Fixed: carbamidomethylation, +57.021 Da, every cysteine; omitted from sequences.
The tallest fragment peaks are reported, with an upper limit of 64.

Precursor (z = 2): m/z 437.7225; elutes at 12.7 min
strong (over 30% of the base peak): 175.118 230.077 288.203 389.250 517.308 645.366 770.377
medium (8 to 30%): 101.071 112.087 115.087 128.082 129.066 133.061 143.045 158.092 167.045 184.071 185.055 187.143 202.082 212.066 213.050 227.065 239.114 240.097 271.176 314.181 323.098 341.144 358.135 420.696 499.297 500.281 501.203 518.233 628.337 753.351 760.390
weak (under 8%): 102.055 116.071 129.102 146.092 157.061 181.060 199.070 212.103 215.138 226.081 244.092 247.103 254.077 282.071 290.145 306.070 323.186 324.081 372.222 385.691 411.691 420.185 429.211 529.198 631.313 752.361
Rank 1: NDQQTIR
Confidence: near certain
Elemental formula: C34H59N13O14 | Monoisotopic mass: 873.4304 Da | Bonds covered: 6 of 6 | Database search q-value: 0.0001 | Protein match: Bm9534 (bma-rho-1.2, A0A0K0JZL9) | Protein positions: 123-129 | Neutral mass: 873.430 Da
Fragment ions: 101.07 imm Q; 112.09 imm R-NH3; 158.09 y1-NH3; 175.12 y1; 187.14 internal TI-CO; 202.08 a2; 212.07 b2-H2O; 213.05 b2-NH3; 215.14 internal TI; 230.08 b2; 244.09 internal DQ; 271.18 y2-NH3; 288.20 y2; 314.18 y5-H2O^2; 323.19 y5^2; 358.14 b3; 372.22 y3-NH3; 389.25 y3; 429.21 precursor-NH3^2; 499.30 y4-H2O; 500.28 y4-NH3; 517.31 y4; 628.34 y5-NH3; 645.37 y5; 760.39 y6

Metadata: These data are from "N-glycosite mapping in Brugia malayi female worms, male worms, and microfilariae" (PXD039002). The sample was sourced from Brugia malayi. The study maps N-linked glycosylation sites across the proteome of the filarial parasite Brugia malayi at three host stages: adult female worms, adult male worms and microfilariae. Tryptic peptides were deglycosylated with PNGase F in 18O water, either without enrichment (total) or after Fbs1-GYR enrichment of N-glycopeptides. Each stage sample was a pooled lysate analysed in technical triplicate. Recorded for this sample: material: whole worms; time: adult male; treatment: PNGase F deglycosylation in 18O water; extract: total tryptic peptides (no enrichment). The peptides result from digestion with trypsin. Instrument of acquisition: Q Exactive.